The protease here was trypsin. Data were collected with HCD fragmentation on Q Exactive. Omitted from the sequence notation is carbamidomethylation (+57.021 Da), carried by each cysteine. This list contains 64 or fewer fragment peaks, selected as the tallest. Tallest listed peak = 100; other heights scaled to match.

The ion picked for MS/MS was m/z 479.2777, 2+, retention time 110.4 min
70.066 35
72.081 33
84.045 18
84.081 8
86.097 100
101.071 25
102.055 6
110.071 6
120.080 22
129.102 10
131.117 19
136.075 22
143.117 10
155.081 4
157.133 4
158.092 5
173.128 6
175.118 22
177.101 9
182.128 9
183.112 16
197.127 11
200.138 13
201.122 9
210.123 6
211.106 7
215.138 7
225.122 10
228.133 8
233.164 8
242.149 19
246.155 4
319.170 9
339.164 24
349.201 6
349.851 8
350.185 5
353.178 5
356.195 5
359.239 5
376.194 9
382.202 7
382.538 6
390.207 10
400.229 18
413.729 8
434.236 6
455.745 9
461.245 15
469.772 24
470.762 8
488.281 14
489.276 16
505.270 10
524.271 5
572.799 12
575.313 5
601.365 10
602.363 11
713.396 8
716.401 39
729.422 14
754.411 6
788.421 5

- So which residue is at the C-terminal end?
  Arginine, R.

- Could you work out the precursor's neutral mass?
  It comes to 956.541 Da, via (m/z − 1.00728) × 2.

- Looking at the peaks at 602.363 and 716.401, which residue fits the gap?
  Peak-to-peak difference 114.038; matches asparagine (N), residue mass 114.043.

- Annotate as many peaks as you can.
  175.118: y1 +R
376.194: y3 +NS
489.276: y4 +L
602.363: y5 +L
716.401: y6 +N
242.149: b2 +LQ
356.195: b3 +N
158.092: y1-NH3
413.729: y7-H2O²⁺
225.122: b2-NH3
339.164: b3-NH3
470.762: precursor-NH3²⁺
84.045: Imm-Q-NH3
86.097: Imm-L/I
101.071: Imm-Q

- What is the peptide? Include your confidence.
  LQNLLNSR
How sure: 0.99
Could also be: none in contention